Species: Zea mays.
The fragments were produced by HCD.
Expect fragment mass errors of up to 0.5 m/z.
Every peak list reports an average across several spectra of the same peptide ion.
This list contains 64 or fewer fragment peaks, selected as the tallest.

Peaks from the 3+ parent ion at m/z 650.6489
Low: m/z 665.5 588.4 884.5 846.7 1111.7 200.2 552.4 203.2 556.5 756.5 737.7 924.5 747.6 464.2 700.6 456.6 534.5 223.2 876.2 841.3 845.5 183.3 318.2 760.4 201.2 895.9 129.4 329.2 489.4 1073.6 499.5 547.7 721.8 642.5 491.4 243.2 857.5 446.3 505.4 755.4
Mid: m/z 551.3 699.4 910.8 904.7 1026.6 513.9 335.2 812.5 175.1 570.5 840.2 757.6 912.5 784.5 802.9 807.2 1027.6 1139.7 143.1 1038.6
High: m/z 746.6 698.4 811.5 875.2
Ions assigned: 175.1 = y(1) +R, 335.2 = y(2) +C(cam), 464.2 = y(3) +E, 551.3 = y(4) +S, 698.4 = y(5) +F, 811.5 = y(6) +L, 924.5 = y(7) +L, 1038.6 = y(8) +N, 840.2 = y(13)^2+, 904.7 = y(14)^2+ +E, 143.1 = b(2) +AA, 588.4 = b(5) +EC(cam)R, 784.5 = b(7) +PV, 912.5 = b(8) +Q, 1026.6 = b(9) +N, 513.9 = b(9)^2+, 1139.7 = b(10) +L, 570.5 = b(10)^2+, 318.2 = y(2)-NH3, 446.3 = y(3)-H2O, 756.5 = a(7), 552.4 = y(4) isotope, 699.4 = y(5) isotope, 812.5 = y(6) isotope, 1027.6 = b(9) isotope
Assignment: AAEC(cam)RPVQNLLFSEC(cam)R, 0.99
Mods: carbamidomethylation on C4 and carbamidomethylation on C15
Elemental formula: C81H132N26O26S2
Bonds covered: 12 of 15
Order not fixed by the main ion series: C4-R5, P6-V7